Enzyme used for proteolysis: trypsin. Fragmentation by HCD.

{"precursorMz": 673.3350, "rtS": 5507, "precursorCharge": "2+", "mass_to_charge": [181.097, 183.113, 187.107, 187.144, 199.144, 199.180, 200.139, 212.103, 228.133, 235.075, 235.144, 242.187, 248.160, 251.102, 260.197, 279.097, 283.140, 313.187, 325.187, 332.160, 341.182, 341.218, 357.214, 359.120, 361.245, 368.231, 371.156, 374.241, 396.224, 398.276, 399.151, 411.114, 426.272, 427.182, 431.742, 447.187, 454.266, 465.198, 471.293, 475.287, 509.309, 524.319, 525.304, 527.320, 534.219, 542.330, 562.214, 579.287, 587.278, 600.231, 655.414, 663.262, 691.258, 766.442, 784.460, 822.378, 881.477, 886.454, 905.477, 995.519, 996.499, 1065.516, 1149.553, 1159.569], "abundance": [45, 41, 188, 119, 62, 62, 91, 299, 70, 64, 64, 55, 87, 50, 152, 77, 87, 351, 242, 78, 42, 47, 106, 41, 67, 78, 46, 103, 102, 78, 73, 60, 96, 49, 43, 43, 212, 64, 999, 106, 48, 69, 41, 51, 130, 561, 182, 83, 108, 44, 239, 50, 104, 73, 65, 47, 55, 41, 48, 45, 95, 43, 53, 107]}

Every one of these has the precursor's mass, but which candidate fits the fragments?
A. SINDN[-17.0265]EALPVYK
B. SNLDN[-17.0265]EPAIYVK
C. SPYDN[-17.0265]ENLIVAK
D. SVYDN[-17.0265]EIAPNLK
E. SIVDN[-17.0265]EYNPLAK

D fits best. Matched b and y ion counts: 0 for A, 0 for B, 0 for C, 13 for D and 1 for E.

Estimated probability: 0.90
Peaks accounted for: 260.20 (y2), 374.24 (y3), 471.29 (y4), 542.33 (y5), 655.41 (y6), 784.46 (y7), 881.48 (y8), 996.50 (y9), 1159.57 (y10), 187.11 (b2), 465.20 (b4), 562.21 (b5), 691.26 (b6), 242.19 (y2-H2O), 357.21 (y3-NH3), 454.27 (y4-NH3), 525.30 (y5-NH3), 766.44 (y7-H2O), 332.16 (b3-H2O), 447.19 (b4-H2O), 534.22 (a5), 663.26 (a6), 200.14 (internal NL-CO), 212.10 (internal PN), 228.13 (internal NL), 251.10 (internal YD-CO), 279.10 (internal YD), 283.14 (internal APN), 325.19 (internal PNL), 396.22 (internal IAPN)